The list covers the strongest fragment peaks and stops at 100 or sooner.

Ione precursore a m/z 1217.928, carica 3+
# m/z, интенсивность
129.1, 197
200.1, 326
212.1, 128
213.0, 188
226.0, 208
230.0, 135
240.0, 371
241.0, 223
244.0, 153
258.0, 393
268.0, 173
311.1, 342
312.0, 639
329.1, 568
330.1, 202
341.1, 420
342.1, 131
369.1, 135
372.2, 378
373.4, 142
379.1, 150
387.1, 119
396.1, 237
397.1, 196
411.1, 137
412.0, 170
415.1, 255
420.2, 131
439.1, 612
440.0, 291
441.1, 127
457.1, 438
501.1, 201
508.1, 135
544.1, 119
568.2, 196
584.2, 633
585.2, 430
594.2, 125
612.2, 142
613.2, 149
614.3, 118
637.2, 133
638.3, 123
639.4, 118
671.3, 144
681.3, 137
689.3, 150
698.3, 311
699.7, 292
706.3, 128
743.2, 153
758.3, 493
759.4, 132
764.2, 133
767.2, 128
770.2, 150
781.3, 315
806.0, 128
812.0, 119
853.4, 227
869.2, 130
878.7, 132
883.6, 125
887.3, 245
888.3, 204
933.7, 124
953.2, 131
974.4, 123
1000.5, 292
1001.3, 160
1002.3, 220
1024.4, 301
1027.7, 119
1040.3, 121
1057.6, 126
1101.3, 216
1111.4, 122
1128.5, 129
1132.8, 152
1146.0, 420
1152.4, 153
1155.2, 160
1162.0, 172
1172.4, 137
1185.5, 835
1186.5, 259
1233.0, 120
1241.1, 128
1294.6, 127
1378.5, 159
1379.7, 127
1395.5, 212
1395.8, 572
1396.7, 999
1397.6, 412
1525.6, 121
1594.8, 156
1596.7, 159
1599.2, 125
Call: QEAQPTSESTISANLDQQEAQPIGQLESSPDKPK (highly likely, 90%)
Molecular formula: C152H247N43O61
Bond coverage: 16 of 33
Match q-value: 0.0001
Protein match: Sulfite reductase [ferredoxin] (Tery_3544, Q10YP3)
Protein positions: 810-843
Protein's organism: Trichodesmium erythraeum
Residues the ladder does not order: Q1-E2, P5-I11, S12-A13, N14-E19, A20-Q21, P22-I23, P30-D31, P33-K34
Ions assigned: y11 (1185.5); b3-NH3 (312.0); y5 (584.2); b4-H2O (439.1); y13 (1395.8); b3 (329.1); y7 (758.3); b4 (457.1); b2 (258.0); y3 (372.2); b2-H2O (240.0); b3-H2O (311.1); y9 (1000.5); y11 iso1 (1186.5); y8 (887.3); y2-H2O (226.0); y21(2+) (1162.0); y15 (1594.8); y2 (244.0); y6 (671.3); b11 (1172.4); a2 (230.0); y7 iso1 (759.4); y10 (1128.5); y23(2+) (1241.1); b29-H2O(2+) (1525.6)

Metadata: The analysed material came from Trichodesmium erythraeum IMS101. Experimental condition: strain: IMS101. Peptides were produced with trypsin as the protease. Instrument of acquisition: Orbitrap Fusion. MS2 resolution: low (0.5 m/z tolerance).